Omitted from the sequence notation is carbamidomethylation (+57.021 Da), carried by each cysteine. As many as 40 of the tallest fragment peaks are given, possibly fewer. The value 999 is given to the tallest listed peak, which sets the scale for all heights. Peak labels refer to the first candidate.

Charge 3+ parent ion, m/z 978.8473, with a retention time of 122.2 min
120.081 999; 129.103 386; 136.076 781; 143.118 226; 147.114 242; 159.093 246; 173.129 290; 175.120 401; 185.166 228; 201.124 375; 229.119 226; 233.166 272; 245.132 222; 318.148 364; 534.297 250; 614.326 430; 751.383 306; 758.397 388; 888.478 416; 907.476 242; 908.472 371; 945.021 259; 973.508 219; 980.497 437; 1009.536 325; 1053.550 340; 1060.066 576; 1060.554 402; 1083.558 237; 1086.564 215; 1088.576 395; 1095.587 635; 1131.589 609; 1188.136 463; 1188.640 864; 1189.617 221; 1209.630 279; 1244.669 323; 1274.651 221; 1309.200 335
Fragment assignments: 175.120 (y1 +R) | 1131.589 (y19^2) | 1188.136 (y20^2 +L) | 1244.669 (y21^2 +I) | 1309.200 (y22^2 +E) | 318.148 (b3 +M[Oxidation]GI) | 907.476 (b8) | 120.081 (immonium F) | 136.076 (immonium Y) | 1188.640 (y20^2 13C)
Candidate: M[Oxidation]GIEILSFTIKDVYDRVEYLTSLGR
P(correct): 90%
Competing matches: none
PTMs: oxidation on M1
Calculated mass: 2933.5208 Da
Mass error: -0.3 ppm
Cleavages seen: 6 of 24
Observed mass: 2933.520 Da

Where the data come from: Digestion protease: trypsin. Data acquired on Q Exactive HF.